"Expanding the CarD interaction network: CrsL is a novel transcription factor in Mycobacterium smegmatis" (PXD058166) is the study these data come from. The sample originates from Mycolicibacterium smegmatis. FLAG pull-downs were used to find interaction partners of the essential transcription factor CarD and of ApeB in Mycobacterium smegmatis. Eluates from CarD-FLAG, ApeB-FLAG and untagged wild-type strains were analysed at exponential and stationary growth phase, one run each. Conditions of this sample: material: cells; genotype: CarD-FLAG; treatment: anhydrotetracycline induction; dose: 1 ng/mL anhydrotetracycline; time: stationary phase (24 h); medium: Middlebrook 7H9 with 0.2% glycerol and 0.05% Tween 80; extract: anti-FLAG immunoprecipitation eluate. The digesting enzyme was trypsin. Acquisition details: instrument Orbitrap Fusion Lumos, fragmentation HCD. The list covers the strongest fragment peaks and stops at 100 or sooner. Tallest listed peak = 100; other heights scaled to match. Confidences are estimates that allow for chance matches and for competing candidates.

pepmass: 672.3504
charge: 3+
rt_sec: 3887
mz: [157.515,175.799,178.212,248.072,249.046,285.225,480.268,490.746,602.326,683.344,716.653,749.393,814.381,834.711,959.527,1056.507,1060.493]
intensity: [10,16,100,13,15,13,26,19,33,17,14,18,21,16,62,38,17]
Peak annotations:
480.268 → y9(2+)
602.326 → y6
683.344 → b7
749.393 → y7
814.381 → b8
959.527 → y9
1056.507 → b10
ID: RGPDISGMLEPLFGAEGLR (confidence 0.90)
PTMs: none
Mass error: -0.6 ppm
Share of listed intensity explained: 48%
Backbone bonds with an ion: 5 of 18
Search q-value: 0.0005
Taxon: Mycolicibacterium smegmatis
Measured neutral mass: 2014.029 Da
Order not shown by the fragments: R1-G7, L9-E10, P11-L12, G14-R19